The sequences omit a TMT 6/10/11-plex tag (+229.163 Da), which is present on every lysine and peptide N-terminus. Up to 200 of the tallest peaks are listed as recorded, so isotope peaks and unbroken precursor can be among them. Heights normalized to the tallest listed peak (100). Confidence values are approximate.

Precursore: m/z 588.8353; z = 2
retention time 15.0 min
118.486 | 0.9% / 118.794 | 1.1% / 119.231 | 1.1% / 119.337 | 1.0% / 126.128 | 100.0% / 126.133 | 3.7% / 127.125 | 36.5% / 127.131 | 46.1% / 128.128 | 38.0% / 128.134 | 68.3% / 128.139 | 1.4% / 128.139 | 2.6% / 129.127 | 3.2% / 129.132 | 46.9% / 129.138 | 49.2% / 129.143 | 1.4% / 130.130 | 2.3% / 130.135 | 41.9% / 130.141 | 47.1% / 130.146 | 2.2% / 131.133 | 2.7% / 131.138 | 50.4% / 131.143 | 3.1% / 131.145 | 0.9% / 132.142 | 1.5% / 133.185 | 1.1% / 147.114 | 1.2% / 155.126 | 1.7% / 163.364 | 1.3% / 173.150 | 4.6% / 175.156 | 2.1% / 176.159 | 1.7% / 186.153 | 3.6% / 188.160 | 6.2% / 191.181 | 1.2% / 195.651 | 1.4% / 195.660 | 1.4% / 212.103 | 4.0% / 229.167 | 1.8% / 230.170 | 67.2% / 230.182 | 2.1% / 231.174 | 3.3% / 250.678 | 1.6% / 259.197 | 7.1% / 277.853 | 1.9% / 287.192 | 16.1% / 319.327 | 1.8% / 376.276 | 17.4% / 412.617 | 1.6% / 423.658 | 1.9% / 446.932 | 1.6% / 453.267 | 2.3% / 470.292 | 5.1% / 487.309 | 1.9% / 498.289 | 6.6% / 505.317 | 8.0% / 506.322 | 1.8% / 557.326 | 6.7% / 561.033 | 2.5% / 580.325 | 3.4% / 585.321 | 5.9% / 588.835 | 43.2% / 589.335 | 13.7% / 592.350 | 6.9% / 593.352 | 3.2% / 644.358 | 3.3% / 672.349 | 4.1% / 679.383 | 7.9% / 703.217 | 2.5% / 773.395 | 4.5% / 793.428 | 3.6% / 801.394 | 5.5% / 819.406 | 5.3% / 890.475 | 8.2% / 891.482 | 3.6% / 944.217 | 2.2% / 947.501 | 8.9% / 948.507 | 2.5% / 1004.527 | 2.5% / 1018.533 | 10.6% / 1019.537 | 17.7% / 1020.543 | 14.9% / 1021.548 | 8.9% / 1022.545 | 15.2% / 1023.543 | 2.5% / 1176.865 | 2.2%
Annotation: 376.276 is y1, 505.317 is y2, 592.350 is y3, 679.383 is y4, 793.428 is y5, 890.475 is y6, 287.192 is b1, 498.289 is b3, 585.321 is b4, 672.349 is b5, 801.394 is b6, 487.309 is y2-H2O, 259.197 is a1, 470.292 is a3, 557.326 is a4, 644.358 is a5, 773.395 is a6, 580.325 is prec-NH3 2+, 588.835 is prec 2+, 230.170 is cleaved tag, 126.128 is reporter ion, 126.133 is reporter ion, 127.125 is reporter ion, 127.131 is reporter ion, 128.128 is reporter ion, 128.134 is reporter ion, 128.139 is reporter ion, 128.139 is reporter ion, 129.127 is reporter ion, 129.132 is reporter ion, 129.138 is reporter ion, 129.143 is reporter ion, 130.130 is reporter ion, 130.135 is reporter ion, 130.141 is reporter ion, 130.146 is reporter ion, 131.133 is reporter ion, 131.138 is reporter ion, 131.143 is reporter ion, 131.145 is reporter ion, 132.142 is reporter ion 13C, 231.174 is cleaved tag 13C, 506.322 is y2 13C, 589.335 is prec 2+ 13C, 593.352 is y3 13C, 891.482 is y6 13C
Peptide candidates:
#1 GPNSSEK: 0.99
Mods: only the fixed ones | Elemental formula: C44[13C]8H87N11[15N]2O17 | Monoisotopic mass: 1175.6552 Da | Share of listed intensity explained: 84% | Source protein: 40S ribosomal protein S30 (KIW84_042219, A0A9D4XDT3) | Location: 108-114 | Stretches of unproven order: none

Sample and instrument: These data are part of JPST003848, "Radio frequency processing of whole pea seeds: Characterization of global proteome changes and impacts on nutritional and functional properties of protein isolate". The sample derives from Lathyrus oleraceus subsp. oleraceus. Sample conditions: material: seed protein isolate. Peptides were generated by digestion with trypsin. Recorded with HCD fragmentation (instrument: Q Exactive).